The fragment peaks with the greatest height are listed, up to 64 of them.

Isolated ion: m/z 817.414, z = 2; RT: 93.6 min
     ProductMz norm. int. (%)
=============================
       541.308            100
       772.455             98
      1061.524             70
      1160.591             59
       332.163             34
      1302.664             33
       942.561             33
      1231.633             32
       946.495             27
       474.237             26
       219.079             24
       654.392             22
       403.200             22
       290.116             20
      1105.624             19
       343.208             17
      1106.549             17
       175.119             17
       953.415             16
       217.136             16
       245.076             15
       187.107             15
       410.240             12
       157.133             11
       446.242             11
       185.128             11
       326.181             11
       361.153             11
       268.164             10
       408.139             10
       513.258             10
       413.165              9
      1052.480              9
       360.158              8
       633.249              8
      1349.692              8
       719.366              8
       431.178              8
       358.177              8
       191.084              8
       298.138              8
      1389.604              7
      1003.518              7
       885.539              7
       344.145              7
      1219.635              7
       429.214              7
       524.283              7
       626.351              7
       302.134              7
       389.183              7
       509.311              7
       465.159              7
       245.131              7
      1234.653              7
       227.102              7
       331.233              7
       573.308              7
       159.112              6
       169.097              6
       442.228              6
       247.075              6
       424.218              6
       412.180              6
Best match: ALM(+15.99)AAVDEYIPTPAR, very strong, 99%
Molecular formula: C72H116N18O23S
Calculated mass: 1632.8181 Da
Taxon: Ruegeria pomeroyi
Observed mass: 1632.813 Da
Fragment matches: 157.133 -> a2; 169.097 -> internal-PA; 175.119 -> y1; 185.128 -> b2; 191.084 -> internal-M(+15.99)A-CO; 219.079 -> internal-M(+15.99)A; 245.076 -> internal-DE; 268.164 -> b3-CH4SO; 290.116 -> internal-M(+15.99)AA; 326.181 -> y3-NH3; 332.163 -> b3; 343.208 -> y3; 344.145 -> internal-VDE; 389.183 -> internal-M(+15.99)AAV; 403.200 -> b4; 408.139 -> internal-DEY; 410.240 -> b5-CH4SO; 446.242 -> a5; 474.237 -> b5; 509.311 -> b6-CH4SO; 524.283 -> y5-NH3; 541.308 -> y5; 573.308 -> b6; 654.392 -> y6; 946.495 -> y8; 1061.524 -> y9; 1160.591 -> y10; 1231.633 -> y11; 1302.664 -> y12

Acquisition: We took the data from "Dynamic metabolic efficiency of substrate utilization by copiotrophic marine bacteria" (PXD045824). The study's record names Alteromonas macleodii and Ruegeria pomeroyi DSS-3. Sample conditions: strain: DSS-3; material: cells; medium: acetate. Protein cleavage by trypsin. Instrument | Orbitrap Fusion.